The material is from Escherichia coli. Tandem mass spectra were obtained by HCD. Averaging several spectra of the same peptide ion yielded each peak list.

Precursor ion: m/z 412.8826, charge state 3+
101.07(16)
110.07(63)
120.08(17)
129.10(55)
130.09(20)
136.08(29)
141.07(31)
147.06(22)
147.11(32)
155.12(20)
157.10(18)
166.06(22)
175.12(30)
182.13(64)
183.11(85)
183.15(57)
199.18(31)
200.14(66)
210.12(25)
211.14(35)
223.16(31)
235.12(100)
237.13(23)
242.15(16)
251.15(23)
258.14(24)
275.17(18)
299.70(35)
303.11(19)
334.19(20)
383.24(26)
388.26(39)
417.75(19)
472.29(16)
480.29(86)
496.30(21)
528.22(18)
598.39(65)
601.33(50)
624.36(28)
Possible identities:
1. ADESPLQHLAR | 65%
2. ADESPIQHLAR | 25%
Explained peaks (top candidate): 175.12 y_1+, 496.30 y_4+, 624.36 y_5+, 417.75 y_7++, 101.07 imm(Q), 110.07 imm(H)